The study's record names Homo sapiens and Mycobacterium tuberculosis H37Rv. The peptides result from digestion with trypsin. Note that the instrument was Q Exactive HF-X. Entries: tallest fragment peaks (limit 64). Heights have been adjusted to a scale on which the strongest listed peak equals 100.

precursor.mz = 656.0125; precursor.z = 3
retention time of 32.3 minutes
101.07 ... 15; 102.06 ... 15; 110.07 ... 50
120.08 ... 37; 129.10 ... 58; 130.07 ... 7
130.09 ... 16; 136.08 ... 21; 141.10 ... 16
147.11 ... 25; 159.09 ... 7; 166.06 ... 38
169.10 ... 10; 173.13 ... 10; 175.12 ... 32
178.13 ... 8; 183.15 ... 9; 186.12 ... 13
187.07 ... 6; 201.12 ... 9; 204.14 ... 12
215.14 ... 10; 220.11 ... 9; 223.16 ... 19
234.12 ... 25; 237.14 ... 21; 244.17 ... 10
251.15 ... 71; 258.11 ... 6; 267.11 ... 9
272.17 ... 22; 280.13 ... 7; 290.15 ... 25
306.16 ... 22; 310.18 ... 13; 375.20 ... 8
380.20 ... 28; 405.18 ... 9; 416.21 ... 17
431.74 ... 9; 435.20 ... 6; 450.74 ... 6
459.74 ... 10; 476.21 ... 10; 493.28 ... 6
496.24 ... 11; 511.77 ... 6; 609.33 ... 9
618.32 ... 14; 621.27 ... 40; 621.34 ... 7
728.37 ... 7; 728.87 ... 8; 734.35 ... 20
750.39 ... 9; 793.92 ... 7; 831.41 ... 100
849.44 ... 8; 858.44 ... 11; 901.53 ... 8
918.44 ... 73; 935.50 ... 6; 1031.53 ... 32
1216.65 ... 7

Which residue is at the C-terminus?
Arginine, symbol R.

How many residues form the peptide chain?
Length: 16 residues.

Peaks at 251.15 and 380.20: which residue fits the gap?
The gap equals 129.05 and corresponds to glutamate (E), which has a residue mass of 129.04.

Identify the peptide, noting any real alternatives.
LHELQEK(cam)LSPLGEEMR, 0.90

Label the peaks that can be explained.
101.07 imm(Q), 102.06 imm(E), 110.07 imm(H), 173.13 LS-CO internal, 175.12 y1, 187.07 GE internal, 201.12 LS internal, 223.16 a2, 251.15 b2, 258.11 QE internal, 267.11 HE internal, 306.16 y2, 380.20 b3, 416.21 y7^2, 435.20 y3, 459.74 b7-NH3^2, 493.28 b4, 618.32 y15^3, 621.27 y5, 621.34 b5, 728.37 y12-H2O^2, 728.87 y12-NH3^2, 734.35 y6, 750.39 b6, 793.92 y13^2, 831.41 y7, 849.44 y14-H2O^2, 858.44 y14^2, 918.44 y8, 935.50 b7, 1031.53 y9, 1216.65 y10